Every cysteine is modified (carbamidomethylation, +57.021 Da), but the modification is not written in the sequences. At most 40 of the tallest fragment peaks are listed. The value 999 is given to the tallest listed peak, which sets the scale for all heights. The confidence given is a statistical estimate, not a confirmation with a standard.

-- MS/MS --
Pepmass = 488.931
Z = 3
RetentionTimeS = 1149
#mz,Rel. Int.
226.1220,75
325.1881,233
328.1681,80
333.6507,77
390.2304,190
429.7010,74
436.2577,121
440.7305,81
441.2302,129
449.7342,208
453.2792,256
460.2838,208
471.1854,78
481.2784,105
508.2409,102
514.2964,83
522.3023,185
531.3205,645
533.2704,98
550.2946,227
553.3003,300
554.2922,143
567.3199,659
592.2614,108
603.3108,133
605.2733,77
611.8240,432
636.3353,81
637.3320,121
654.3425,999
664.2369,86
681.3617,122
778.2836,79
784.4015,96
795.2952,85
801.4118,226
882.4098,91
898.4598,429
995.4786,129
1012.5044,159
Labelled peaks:
m/z 390.23: y3
m/z 436.26: b4-NH3
m/z 440.73: y7-H2O 2+
m/z 449.73: y7 2+
m/z 453.28: b4
m/z 508.24: int(TYKD)
m/z 550.29: b5-NH3
m/z 553.30: y4
m/z 554.29: y9-H2O 2+
m/z 567.32: b5
m/z 603.31: y10-NH3 2+
m/z 611.82: y10 2+
m/z 636.34: y5-H2O
m/z 637.33: int(PFTYK)
m/z 654.34: y5
m/z 801.41: y6
m/z 898.46: y7
m/z 995.48: y8-NH3
m/z 1012.50: y8
Best hit: NKPLNPFTYKDK [0.99]
Molecular formula: C68H105N17O19
Calculated mass: 1463.7773 Da
Matched intensity: 64%
Observed mass: 1463.771 Da

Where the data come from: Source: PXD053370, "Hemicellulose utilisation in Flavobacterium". In terms of species, the sample is from Flavobacterium sp. F52. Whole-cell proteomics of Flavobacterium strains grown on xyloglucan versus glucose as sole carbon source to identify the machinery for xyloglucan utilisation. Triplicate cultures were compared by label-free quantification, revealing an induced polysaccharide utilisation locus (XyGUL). Cleavage enzyme: trypsin. Mass spectrometer used: Orbitrap Fusion.